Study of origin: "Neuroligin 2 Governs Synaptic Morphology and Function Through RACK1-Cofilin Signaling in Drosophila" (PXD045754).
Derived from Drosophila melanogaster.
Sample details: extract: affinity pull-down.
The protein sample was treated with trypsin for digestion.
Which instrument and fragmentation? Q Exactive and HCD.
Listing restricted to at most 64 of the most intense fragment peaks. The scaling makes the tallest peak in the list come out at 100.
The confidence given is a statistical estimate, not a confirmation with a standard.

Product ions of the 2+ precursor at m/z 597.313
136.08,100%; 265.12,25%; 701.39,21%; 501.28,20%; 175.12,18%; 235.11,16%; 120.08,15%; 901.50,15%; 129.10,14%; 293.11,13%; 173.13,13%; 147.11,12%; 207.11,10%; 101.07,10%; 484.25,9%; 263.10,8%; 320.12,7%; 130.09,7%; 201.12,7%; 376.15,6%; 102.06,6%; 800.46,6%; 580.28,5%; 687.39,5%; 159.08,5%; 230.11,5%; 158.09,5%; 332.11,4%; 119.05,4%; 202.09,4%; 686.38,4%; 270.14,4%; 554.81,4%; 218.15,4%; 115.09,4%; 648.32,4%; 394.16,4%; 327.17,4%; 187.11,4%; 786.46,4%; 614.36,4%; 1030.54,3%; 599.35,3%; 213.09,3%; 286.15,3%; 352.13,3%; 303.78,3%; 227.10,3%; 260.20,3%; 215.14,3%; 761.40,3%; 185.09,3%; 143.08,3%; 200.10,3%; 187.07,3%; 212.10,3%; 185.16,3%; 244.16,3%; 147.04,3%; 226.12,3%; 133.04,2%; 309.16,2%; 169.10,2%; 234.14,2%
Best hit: YETVSIPTQR
Confidence: 99%
Molecular formula: C52H84N14O18
Calculated monoisotopic mass: 1192.6088 Da
Backbone bonds with an ion: 6 of 9
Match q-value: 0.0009
Peak annotations:
* 101.07 = imm Q
* 102.06 = imm E
* 136.08 = imm Y
* 158.09 = y1-NH3
* 169.10 = VS-H2O internal
* 173.13 = TV-CO internal
* 175.12 = y1
* 187.11 = VS internal
* 201.12 = TV internal
* 212.10 = TQ-H2O internal
* 230.11 = TQ internal
* 265.12 = a2
* 286.15 = y2-NH3
* 293.11 = b2
* 309.16 = PTQ-H2O internal
* 327.17 = PTQ internal
* 376.15 = b3-H2O
* 394.16 = b3
* 484.25 = y4-NH3
* 501.28 = y4
* 614.36 = y5
* 701.39 = y6
* 800.46 = y7
* 901.50 = y8